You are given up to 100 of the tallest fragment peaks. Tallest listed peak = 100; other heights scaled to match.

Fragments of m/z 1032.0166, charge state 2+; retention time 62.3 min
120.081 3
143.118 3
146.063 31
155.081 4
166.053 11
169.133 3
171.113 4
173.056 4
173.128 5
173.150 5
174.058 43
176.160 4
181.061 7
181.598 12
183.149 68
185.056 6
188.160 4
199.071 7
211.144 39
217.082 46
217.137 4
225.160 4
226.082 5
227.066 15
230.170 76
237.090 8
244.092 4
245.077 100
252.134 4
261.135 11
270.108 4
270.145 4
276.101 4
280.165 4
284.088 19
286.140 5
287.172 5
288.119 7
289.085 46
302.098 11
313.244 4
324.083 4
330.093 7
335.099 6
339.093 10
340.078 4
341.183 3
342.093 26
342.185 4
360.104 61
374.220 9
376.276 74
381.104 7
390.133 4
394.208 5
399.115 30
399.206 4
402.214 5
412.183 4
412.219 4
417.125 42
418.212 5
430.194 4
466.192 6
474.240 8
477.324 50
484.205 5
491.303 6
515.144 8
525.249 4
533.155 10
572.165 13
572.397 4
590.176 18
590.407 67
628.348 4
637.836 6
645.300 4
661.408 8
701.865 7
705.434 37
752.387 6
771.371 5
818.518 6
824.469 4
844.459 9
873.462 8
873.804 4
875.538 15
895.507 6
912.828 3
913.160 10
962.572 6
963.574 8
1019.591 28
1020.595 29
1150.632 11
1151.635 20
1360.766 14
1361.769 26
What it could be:
- [Acetyl]-MDEDGLPLMGSGIDLTK[TMT6plex], very high, 99%
Modified residues: acetylation on the N-terminus and a TMT 6/10/11-plex tag on K17; Molecular formula: C85[13C]4H148N19[15N]O31S2; Bond coverage: 14 of 16; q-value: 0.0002; Measured neutral mass: 2062.019 Da; Order not shown by the fragments: E3-D4, P7-L8
Interpreted peaks: intact tag (230.170), y1 (376.276), y3 (590.407), DED internal (360.104), y2 (477.324), b2 (289.085), b1 (174.058), DEDG internal (417.125), y4 (705.434), a1 (146.063), y8 M+1 (1020.595), y8 (1019.591), DED-H2O internal (342.093), EDG-H2O internal (284.088), b5 (590.176), y6 (875.538), y11 (1360.766), b5-H2O (572.165), y9 (1150.632), EDG internal (302.098), b4 (533.155), b4-H2O (515.144), y5 (818.518), y7 (962.572), DGL internal (286.140), PLM internal (342.185), PLMG internal (399.206), y3-H2O (572.397), MGS internal (276.101), a3 (390.133)

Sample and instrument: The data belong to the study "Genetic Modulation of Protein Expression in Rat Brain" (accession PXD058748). Sample origin: Rattus norvegicus. The sample: material: whole brain. Protease used: trypsin. The spectra come from Orbitrap Fusion, and fragmentation was by HCD.